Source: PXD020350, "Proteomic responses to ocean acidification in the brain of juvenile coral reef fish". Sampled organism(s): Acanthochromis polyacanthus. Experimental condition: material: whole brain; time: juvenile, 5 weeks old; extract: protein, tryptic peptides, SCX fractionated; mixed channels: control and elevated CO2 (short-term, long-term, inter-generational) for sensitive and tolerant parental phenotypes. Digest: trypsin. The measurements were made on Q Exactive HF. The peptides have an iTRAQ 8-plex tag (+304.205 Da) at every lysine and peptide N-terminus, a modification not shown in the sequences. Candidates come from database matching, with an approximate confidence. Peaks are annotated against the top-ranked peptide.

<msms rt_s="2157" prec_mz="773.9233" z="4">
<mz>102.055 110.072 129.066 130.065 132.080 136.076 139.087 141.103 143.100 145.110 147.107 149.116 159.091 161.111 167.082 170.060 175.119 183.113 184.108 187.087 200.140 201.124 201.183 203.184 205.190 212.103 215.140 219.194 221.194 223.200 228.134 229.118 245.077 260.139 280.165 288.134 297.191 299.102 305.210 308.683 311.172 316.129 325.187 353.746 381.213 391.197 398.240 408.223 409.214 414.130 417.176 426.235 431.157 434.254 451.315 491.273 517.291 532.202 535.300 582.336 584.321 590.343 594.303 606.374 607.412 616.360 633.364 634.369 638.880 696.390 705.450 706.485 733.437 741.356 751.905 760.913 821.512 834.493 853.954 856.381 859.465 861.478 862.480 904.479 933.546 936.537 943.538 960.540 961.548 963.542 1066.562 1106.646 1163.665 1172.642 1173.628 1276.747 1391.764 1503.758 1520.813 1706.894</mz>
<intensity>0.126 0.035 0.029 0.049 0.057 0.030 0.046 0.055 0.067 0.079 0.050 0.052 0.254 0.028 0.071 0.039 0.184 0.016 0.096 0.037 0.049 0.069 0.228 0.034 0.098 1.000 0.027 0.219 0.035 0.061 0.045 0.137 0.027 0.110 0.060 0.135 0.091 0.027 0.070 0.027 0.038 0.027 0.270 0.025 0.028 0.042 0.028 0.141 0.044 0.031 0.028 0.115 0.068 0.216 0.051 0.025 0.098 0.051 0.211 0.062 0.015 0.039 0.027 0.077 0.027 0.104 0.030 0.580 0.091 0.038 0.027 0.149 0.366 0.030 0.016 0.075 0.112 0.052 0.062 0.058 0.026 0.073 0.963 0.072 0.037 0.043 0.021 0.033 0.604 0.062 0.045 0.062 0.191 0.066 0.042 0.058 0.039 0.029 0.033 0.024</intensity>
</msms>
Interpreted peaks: 175.12 is y1 | 607.41 is y2 | 706.49 is y3 | 353.75 is y3^2 | 821.51 is y4 | 936.54 is y5 | 1106.65 is y7 | 1163.67 is y8 | 582.34 is y8^2 | 1276.75 is y9 | 638.88 is y9^2 | 1391.76 is y10 | 696.39 is y10^2 | 1520.81 is y11 | 760.91 is y11^2 | 1706.89 is y12 | 853.95 is y12^2 | 904.48 is y13^2 | 1066.56 is y16^2 | 434.25 is b1 | 535.30 is b2 | 634.37 is b3 | 733.44 is b4 | 862.48 is b5 | 961.55 is b6 | 1172.64 is b8 | 751.91 is y11-H2O^2 | 517.29 is b2-H2O | 616.36 is b3-H2O | 943.54 is b6-H2O | 606.37 is a3 | 933.55 is a6 | 183.11 is internal TV-H2O | 184.11 is internal PN-CO | 200.14 is internal NI-CO | 201.12 is internal TV | 212.10 is internal PN | 215.14 is internal IT | 228.13 is internal NI | 229.12 is internal VE | 245.08 is internal ED | 260.14 is internal TW-CO | 288.13 is internal TW | 311.17 is internal VPN | 316.13 is internal WE | 325.19 is internal PNI | 417.18 is internal TWE | 426.24 is internal PNIT | 431.16 is internal WED | 532.20 is internal TWED | 741.36 is internal PNITWE | 102.06 is imm(E) | 159.09 is imm(W) | 305.21 is tag ion
Peptide: ETVVEVPNITWEDIGGLDDVKR 0.99
Formula: C123[13C]14H222N34[15N]2O44; Calculated monoisotopic mass: 3091.6651 Da; Intensity explained: 75%; Organism: Acanthochromis polyacanthus; Measured neutral mass: 3091.664 Da; Order not fixed by the main ion series: P7-N8, G16-L17